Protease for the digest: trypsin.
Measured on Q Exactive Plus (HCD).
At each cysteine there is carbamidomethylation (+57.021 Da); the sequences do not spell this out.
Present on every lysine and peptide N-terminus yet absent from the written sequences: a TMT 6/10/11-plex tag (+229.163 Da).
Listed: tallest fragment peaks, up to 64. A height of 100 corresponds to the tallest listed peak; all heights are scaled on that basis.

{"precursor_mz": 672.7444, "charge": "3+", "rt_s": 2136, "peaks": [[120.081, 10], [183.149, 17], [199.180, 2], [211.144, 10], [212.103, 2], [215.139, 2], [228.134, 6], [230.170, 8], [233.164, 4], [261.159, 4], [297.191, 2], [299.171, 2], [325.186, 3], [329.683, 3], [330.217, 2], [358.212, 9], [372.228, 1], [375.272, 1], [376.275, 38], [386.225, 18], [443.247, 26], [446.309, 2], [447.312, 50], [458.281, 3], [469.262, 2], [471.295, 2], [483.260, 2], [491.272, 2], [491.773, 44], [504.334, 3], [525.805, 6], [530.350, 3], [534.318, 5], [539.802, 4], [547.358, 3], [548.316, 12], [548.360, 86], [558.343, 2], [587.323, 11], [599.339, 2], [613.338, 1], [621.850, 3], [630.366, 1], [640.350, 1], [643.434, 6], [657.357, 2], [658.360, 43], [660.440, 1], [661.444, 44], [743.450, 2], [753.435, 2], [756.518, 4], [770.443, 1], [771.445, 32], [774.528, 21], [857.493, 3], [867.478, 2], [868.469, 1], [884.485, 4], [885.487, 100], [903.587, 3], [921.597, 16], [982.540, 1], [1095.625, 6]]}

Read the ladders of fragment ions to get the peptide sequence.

Converting the precursor at m/z 672.7444 (3+) to neutral mass gives 2015.211 Da.

Series: y; read from: C-terminus; start: water plus a proton (19.018):
y1 376.275: +357.257 = K(+229.16)
y2 447.312: +71.037 = A
y3 548.360: +101.048 = T
y4 661.444: +113.084 = L/I
y5 774.528: +113.084 = L/I
y6 921.597: +147.069 = F
Intact peptide (MH+) less the final y ion: 1094.62 = a stretch that the mass alone does not identify

The b series goes from the N-terminus, and its starting value is a proton (1.007):
b2 458.281: +457.274 = a gap (could be D + L/I, or E + V, or M + P, after taking off the terminal +229.16, in either order)
b3 587.323: +129.042 = E
b4 658.360: +71.037 = A
b5 771.445: +113.085 = L/I
b6 885.487: +114.042 = N
b7 982.540: +97.053 = P
b8 1095.625: +113.085 = L/I

These singly charged ions give only part of the sequence: [457.274 Da]EALNPLFLLTAK. Each L may be isoleucine.

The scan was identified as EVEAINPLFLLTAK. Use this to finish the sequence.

- [TMT6plex]-EV: calculated 457.274, observed 457.274
Calculated mass 2015.207 Da; observed 2015.211 Da.

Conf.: 0.99
Labelled peaks: 376.275 -> y1; 447.312 -> y2; 548.360 -> y3; 661.444 -> y4; 774.528 -> y5; 921.597 -> y6; 458.281 -> b2; 587.323 -> b3; 658.360 -> b4; 771.445 -> b5; 885.487 -> b6; 982.540 -> b7; 1095.625 -> b8; 530.350 -> y3-H2O; 643.434 -> y4-H2O; 756.518 -> y5-H2O; 903.587 -> y6-H2O; 640.350 -> b4-H2O; 753.435 -> b5-H2O; 867.478 -> b6-H2O; 868.469 -> b6-NH3; 630.366 -> a4; 743.450 -> a5; 857.493 -> a6; 183.149 -> int. PL-CO; 211.144 -> int. PL; 212.103 -> int. NP; 215.139 -> int. LT; 228.134 -> int. IN; 233.164 -> int. LF-CO; 261.159 -> int. LF; 299.171 -> int. AIN; 325.186 -> int. INP; 358.212 -> int. PLF; 471.295 -> int. PLFL; 120.081 -> F immonium; 230.170 -> intact tag